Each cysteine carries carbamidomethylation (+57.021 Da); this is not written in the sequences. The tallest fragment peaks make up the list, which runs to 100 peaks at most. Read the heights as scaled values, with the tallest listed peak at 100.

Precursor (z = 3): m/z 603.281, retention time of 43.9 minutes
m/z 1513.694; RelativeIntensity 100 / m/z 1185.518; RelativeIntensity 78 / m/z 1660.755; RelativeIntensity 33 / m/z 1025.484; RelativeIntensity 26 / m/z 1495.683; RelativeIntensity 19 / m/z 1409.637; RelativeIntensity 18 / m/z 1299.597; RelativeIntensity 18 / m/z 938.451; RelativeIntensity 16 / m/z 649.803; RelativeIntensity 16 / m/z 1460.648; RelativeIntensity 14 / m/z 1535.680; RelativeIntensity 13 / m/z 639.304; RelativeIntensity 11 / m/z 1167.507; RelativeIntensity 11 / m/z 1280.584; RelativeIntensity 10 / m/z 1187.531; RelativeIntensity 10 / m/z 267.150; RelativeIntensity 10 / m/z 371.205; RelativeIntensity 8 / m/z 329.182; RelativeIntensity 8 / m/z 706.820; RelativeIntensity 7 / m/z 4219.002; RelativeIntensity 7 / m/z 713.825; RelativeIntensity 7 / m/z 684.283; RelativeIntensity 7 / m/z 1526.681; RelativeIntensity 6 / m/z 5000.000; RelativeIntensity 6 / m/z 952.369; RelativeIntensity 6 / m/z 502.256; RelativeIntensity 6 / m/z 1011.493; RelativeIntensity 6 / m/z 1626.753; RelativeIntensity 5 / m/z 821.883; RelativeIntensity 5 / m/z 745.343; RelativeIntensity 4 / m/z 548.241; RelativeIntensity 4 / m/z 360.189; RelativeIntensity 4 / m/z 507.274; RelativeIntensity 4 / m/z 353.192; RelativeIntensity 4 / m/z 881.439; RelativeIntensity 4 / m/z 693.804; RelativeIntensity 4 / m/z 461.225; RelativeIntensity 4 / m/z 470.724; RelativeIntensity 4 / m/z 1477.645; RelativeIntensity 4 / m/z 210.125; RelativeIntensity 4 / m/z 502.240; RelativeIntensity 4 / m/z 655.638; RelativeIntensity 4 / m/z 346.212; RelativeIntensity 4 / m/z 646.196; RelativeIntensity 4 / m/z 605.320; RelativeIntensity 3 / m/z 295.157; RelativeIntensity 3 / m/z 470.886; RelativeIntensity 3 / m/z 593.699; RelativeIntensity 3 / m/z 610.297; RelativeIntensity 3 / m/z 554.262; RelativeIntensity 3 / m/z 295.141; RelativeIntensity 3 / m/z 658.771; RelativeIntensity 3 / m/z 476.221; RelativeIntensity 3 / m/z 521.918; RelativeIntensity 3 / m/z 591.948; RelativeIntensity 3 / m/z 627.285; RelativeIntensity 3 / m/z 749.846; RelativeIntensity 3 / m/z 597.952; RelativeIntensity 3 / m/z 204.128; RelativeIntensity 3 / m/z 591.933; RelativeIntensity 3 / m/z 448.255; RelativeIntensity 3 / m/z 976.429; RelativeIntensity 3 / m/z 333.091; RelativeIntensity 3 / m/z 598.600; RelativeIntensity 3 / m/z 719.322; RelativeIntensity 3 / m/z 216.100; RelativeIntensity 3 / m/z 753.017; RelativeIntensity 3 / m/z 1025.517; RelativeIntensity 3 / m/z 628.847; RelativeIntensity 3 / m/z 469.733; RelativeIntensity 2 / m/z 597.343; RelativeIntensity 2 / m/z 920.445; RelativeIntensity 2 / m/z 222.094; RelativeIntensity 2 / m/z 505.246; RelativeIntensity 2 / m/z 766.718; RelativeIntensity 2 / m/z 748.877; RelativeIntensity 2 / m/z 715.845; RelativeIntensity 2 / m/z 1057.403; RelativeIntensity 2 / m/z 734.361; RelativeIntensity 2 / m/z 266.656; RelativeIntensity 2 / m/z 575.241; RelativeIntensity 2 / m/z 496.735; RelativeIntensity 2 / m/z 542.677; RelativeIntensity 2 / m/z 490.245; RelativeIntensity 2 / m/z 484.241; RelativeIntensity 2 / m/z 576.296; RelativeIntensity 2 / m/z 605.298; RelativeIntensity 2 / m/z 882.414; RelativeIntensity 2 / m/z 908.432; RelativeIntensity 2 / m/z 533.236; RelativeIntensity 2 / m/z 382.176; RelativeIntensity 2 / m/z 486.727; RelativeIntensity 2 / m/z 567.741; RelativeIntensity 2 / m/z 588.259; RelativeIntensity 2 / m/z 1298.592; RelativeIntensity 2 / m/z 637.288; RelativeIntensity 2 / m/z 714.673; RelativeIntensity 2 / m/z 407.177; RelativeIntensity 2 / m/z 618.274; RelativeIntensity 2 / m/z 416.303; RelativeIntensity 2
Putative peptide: FFSQICSGLEHMHSK (99%)
Modified residues: only the fixed ones; Molecular formula: C79H118N22O23S2; Bonds covered: 11 of 14; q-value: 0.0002; Precursor neutral mass: 1806.821 Da; Stretches of unproven order: L9-E10, H13-K15
Fragment ions:
* 216.100 = SQ internal
* 267.150 = a2
* 295.141 = b2
* 329.182 = SQI internal
* 353.192 = y3-H2O
* 371.205 = y3
* 382.176 = b3
* 461.225 = y8-NH3++
* 469.733 = y8++
* 476.221 = y12+++
* 484.241 = y4-H2O
* 502.240 = y4
* 605.298 = b5-H2O
* 639.304 = y5
* 649.803 = y11++
* 713.825 = y12++
* 719.322 = b12++
* 821.883 = y14-H2O++
* 881.439 = y7
* 920.445 = y8-H2O
* 938.451 = y8
* 1025.484 = y9
* 1167.507 = y10-H2O
* 1185.518 = y10
* 1280.584 = y11-H2O
* 1298.592 = y11
* 1409.637 = y12-NH3
* 1495.683 = y13-H2O
* 1513.694 = y13
* 1660.755 = y14

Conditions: The biological source of the sample is Adineta vaga. Bdelloid rotifer Adineta vaga was exposed to X-ray radiation and its soluble proteome was compared with non-irradiated animals at several times after irradiation. The aim was to find proteins induced by ionizing radiation, such as a horizontally acquired DNA ligase. Soluble protein extraction by Dounce lysis, dialysis, FASP tryptic digestion, nanoUHPLC (C18 25 cm) on timsTOF Pro (Bruker) nanoLC-MS/MS. Experimental condition: material: whole animal soluble protein extract. The peptides come from proteins digested with trypsin. Spectra from timsTOF Pro.